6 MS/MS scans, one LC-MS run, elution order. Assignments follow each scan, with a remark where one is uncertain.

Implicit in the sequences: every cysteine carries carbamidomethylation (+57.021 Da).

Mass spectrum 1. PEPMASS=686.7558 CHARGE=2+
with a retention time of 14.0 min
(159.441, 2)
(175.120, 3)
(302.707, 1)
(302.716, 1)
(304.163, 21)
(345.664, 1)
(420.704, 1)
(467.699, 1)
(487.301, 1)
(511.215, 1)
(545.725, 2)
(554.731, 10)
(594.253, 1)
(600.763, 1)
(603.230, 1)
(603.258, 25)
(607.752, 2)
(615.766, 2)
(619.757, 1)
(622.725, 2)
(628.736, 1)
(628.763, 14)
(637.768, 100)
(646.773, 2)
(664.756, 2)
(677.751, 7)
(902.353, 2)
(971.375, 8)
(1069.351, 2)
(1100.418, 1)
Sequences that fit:
1. S[Phospho]PSSEDDRDER [0.95]
Measured neutral mass: 1371.497 Da
Assigned peaks: 175.120 = y(1), 304.163 = y(2), 345.664 = y(5)^2, 467.699 = y(7)^2, 511.215 = y(8)^2, 545.725 = y(9)-18^2, 554.731 = y(9)^2, 594.253 = y(10)-18^2, 603.258 = y(10)^2, 637.768 = p-98^2, 677.751 = p-18^2, 971.375 = b(9)-98, 1069.351 = b(9), 1100.418 = b(10)-98

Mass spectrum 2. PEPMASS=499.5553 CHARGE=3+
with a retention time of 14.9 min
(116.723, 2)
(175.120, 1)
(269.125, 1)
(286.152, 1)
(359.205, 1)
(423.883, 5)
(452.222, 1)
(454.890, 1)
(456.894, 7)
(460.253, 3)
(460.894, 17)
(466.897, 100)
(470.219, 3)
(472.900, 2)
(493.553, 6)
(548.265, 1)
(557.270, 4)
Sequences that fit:
1. ERPS[Phospho]SREDTPSR [0.50]
2. ERPSS[Phospho]REDTPSR [0.35]
Localization is not certain.
Measured neutral mass: 1495.644 Da
Assigned peaks, assuming the first: 175.120 = y(1), 269.125 = b(2)-17, 286.152 = b(2), 359.205 = y(3), 452.222 = b(4)-98, 460.253 = y(4), 466.897 = p-98^3, 470.219 = b(8)-98^2, 493.553 = p-18^3, 557.270 = y(5)-18

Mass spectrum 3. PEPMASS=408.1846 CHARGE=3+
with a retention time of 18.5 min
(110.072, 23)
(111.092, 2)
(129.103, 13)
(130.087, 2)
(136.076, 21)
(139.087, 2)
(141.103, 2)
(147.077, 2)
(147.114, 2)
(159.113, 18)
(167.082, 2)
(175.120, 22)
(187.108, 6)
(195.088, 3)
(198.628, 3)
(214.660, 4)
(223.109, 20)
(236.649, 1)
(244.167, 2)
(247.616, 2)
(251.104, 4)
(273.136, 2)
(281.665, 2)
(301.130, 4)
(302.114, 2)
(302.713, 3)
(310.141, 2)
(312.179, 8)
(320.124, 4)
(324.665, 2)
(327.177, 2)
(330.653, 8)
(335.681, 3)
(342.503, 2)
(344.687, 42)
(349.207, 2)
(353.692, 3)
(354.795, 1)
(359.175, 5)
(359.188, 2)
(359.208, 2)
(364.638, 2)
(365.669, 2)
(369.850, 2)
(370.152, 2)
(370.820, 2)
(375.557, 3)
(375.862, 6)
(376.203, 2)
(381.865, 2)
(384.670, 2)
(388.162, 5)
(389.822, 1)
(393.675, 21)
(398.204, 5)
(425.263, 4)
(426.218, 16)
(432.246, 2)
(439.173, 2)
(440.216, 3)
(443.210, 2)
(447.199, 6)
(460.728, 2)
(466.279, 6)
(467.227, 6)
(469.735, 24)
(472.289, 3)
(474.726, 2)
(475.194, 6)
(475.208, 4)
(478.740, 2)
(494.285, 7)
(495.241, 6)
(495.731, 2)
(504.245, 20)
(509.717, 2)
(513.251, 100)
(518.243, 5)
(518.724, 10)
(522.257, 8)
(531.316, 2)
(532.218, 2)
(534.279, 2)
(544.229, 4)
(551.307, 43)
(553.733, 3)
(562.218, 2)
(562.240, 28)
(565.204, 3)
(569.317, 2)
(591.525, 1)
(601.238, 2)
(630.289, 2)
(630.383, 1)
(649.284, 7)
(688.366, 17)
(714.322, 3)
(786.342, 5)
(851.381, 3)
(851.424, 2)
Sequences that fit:
1. VSSYHGS[Phospho]LHR [0.99]
Measured neutral mass: 1221.532 Da
Assigned peaks: 110.072 = Imm-H, 136.076 = Imm-Y, 159.113 = a(2), 175.120 = y(1), 187.108 = b(2), 195.088 = int HG, 223.109 = int SY-28, 251.104 = int SY, 273.136 = int YH-28, 301.130 = int YH, 312.179 = y(2), 344.687 = y(6)-98^2, 370.152 = int SYH-18, 384.670 = y(6)-18^2, 388.162 = int SYH, 393.675 = y(6)^2, 425.263 = y(3), 426.218 = y(7)-98^2, 469.735 = y(8)-98^2, 475.194 = int SSYH, 475.208 = y(7)^2, 494.285 = y(4)-98, 509.717 = y(8)-18^2, 513.251 = y(9)-98^2, 518.724 = y(8)^2, 551.307 = y(5)-98, 562.240 = y(9)^2, 649.284 = y(5), 688.366 = y(6)-98, 786.342 = y(6), 851.424 = y(7)-98

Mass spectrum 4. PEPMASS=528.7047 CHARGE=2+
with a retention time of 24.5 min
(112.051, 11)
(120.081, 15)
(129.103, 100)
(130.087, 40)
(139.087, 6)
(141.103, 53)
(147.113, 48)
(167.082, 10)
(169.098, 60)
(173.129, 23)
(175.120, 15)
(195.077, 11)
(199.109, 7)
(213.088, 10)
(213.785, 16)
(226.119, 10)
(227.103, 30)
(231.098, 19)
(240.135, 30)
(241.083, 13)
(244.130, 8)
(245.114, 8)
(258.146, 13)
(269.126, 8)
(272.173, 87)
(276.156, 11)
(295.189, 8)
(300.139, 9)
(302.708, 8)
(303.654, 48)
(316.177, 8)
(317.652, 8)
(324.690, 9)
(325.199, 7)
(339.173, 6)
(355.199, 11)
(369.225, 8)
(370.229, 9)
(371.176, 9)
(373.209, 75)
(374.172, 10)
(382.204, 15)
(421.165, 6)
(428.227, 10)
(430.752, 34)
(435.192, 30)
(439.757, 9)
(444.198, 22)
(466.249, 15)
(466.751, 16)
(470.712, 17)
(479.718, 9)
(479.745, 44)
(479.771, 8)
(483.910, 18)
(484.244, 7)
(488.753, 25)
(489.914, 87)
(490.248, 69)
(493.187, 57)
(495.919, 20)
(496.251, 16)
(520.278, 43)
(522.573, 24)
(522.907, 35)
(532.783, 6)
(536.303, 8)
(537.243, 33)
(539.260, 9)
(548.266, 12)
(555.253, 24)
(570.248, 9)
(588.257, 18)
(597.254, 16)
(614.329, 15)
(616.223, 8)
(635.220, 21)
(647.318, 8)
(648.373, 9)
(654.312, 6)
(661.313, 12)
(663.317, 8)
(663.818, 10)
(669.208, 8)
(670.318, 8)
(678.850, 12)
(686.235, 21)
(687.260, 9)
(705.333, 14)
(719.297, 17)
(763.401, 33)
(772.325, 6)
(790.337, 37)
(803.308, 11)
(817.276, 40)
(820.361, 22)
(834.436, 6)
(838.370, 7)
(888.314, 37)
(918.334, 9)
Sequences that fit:
1. APAMCSS[Phospho]PR [0.85]
2. APAMCS[Phospho]SPR [0.10]
Localization is not certain.
Measured neutral mass: 1055.395 Da
Assigned peaks, assuming the first: 141.103 = a(2), 169.098 = b(2), 175.120 = y(1), 240.135 = b(3), 272.173 = y(2), 300.139 = int PAM, 371.176 = b(4), 421.165 = y(3)-18, 428.227 = y(4)-98, 444.198 = y(8)-98^2, 479.718 = p-98^2, 493.187 = y(8)^2, 588.257 = y(5)-98, 669.208 = y(5)-17, 686.235 = y(5), 687.260 = b(7)-98, 719.297 = y(6)-98, 790.337 = y(7)-98, 817.276 = y(6), 888.314 = y(7)

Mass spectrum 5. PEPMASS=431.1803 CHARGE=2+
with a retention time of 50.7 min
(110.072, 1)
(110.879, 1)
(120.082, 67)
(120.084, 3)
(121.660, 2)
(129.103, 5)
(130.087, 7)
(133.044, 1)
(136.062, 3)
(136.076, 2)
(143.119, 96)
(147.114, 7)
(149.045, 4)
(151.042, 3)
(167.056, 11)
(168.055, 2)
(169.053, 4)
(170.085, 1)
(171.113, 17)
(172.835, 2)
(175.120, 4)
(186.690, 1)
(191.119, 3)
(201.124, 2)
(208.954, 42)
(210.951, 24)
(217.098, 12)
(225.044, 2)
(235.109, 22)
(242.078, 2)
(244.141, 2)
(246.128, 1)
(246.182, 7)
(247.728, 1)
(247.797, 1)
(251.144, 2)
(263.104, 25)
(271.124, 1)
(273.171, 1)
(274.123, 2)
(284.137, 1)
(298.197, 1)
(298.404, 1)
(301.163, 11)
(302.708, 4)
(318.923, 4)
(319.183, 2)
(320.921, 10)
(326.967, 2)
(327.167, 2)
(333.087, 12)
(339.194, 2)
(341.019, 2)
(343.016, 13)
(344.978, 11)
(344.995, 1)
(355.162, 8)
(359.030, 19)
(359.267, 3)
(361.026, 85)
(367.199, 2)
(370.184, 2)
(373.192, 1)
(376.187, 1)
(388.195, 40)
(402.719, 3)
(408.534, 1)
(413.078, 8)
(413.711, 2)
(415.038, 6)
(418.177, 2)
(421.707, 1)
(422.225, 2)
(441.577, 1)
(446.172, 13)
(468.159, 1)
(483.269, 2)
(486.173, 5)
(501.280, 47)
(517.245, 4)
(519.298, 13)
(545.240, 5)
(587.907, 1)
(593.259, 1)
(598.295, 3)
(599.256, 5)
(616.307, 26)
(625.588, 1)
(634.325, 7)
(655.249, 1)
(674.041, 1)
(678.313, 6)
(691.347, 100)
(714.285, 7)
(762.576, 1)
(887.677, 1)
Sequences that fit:
1. FDLSGS[Phospho]R [0.90]
2. FDLS[Phospho]GSR [0.05]
Localization is not certain.
Measured neutral mass: 860.346 Da
Assigned peaks, assuming the first: 120.082 = Imm-F, 175.120 = y(1), 235.109 = a(2), 244.141 = y(2)-98, 251.144 = y(5)-98^2, 263.104 = b(2), 301.163 = y(3)-98, 376.187 = b(3), 388.195 = y(4)-98, 468.159 = y(4)-18, 486.173 = y(4), 501.280 = y(5)-98, 599.256 = y(5), 616.307 = y(6)-98, 714.285 = y(6)

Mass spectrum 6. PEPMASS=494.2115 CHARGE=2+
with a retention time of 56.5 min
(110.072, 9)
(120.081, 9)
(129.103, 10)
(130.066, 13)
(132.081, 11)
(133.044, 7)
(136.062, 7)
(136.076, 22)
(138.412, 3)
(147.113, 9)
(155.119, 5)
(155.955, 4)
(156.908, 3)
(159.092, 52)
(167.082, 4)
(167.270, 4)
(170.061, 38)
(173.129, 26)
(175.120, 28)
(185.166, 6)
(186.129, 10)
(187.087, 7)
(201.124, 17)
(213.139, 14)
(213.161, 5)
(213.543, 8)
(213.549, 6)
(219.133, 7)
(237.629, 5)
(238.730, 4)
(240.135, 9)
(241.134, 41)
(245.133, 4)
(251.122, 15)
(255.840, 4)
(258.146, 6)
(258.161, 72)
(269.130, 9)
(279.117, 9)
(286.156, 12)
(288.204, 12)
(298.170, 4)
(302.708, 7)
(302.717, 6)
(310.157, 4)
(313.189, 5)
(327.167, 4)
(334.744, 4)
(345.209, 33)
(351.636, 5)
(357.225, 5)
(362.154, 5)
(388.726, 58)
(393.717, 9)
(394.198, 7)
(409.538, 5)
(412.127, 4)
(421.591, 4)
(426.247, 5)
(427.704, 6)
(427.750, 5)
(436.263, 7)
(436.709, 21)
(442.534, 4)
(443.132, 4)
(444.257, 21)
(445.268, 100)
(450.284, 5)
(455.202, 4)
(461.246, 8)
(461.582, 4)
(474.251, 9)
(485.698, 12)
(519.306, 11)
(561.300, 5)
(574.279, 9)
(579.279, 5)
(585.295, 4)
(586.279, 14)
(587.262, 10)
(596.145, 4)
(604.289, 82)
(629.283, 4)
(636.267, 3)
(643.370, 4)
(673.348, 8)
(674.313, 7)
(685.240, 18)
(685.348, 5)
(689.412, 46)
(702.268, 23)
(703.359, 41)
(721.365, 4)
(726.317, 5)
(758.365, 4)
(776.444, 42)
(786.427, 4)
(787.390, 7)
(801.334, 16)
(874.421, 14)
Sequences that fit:
1. WVCSS[Phospho]LR [0.95]
Measured neutral mass: 986.408 Da
Assigned peaks: 133.044 = Imm-C(cam), 159.092 = Imm-W, 175.120 = y(1), 258.161 = a(2), 286.156 = b(2), 288.204 = y(2), 351.636 = y(5)^2, 357.225 = y(3)-98, 444.257 = y(4)-98, 455.202 = y(3), 485.698 = p-17^2, 604.289 = y(5)-98, 685.240 = y(5)-17, 702.268 = y(5), 703.359 = y(6)-98, 801.334 = y(6)

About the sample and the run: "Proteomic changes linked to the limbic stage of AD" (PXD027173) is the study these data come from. Species: Homo sapiens. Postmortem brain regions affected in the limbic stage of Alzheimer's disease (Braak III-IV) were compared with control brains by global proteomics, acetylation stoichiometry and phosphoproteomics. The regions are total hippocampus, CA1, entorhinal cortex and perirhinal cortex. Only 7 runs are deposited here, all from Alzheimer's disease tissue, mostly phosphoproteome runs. The proteins were cleaved with trypsin. Instrument: Q Exactive HF; fragmentation: HCD.